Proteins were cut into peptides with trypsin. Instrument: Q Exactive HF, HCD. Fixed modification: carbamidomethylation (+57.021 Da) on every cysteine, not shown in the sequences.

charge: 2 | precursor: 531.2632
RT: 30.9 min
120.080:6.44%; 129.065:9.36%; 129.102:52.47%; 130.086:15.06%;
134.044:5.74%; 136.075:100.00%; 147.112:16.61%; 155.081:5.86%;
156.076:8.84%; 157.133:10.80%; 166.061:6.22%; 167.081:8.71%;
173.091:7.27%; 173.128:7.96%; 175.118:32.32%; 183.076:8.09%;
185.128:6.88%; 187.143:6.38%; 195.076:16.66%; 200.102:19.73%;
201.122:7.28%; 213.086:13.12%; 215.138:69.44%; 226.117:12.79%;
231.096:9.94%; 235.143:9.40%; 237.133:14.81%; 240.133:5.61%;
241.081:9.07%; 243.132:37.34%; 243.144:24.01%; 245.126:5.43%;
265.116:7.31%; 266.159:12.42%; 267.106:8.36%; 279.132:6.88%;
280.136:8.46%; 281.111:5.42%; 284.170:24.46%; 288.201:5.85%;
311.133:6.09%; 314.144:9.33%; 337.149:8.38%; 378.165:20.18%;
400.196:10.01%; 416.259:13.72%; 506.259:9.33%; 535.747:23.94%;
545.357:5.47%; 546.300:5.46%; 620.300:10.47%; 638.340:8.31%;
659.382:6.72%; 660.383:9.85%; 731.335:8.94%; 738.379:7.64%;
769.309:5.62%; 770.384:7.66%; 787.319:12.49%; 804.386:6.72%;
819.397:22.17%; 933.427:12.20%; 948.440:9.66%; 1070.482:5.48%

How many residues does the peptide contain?
9 residues in total.

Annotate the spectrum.
y1 = 134.044, y2 = 281.111, y3 = 378.165, y4 = 506.259, y5 = 620.300, y7 = 819.397, y8 = 948.440, b2 = 243.132, y6-17 = 731.335, a2 = 215.138, AQN internal = 314.144, F immonium = 120.080

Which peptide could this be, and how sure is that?
IEAQNKPFD
Probability: 99%
Other contenders: none

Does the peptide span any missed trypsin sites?
Missed sites: 0.

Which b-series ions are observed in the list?
b2.

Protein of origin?
Myosin-4 (Myh4, Q5SX39), residues 25 to 33; number of other genes with the same peptide: 2.